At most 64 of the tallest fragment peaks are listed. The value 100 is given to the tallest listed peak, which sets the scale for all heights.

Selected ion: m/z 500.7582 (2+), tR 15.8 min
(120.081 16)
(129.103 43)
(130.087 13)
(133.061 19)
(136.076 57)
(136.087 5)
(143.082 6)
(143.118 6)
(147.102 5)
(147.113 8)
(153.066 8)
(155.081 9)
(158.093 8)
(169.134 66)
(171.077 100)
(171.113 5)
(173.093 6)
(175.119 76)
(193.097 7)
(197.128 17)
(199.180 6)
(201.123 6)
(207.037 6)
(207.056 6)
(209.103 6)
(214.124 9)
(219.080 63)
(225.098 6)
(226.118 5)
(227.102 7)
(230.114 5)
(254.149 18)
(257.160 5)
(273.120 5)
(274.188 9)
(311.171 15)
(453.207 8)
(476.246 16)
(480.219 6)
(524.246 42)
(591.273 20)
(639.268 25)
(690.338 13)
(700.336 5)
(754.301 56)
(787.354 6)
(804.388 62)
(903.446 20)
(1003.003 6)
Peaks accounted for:
m/z 175.12: y1
m/z 476.25: y4
m/z 591.27: y5
m/z 690.34: y6
m/z 804.39: y7
m/z 903.45: y8
m/z 197.13: b2
m/z 311.17: b3
m/z 158.09: y1-NH3
m/z 230.11: y4-NH3++
m/z 787.35: y7-NH3
m/z 169.13: a2
Shortlist:
1) PVNVDEATR (0.99)
Calculated mass: 999.4985 Da
Bonds covered: 6 of 8
Protein: Ribosomal biogenesis factor (RBIS, Q8N0T1)
Order not shown by the fragments: E6-T8

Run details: The sample was obtained from Homo sapiens. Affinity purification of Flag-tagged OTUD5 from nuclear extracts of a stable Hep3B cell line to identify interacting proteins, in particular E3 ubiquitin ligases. Sample details: strain: Hep3B; material: nuclear extract; genotype: stable Flag-OTUD5 overexpression; treatment: bait: Flag-OTUD5; medium: DMEM with 10% FBS; extract: anti-Flag M2 immunoprecipitation. Digest: trypsin. Instrument and fragmentation method: Q Exactive HF, HCD.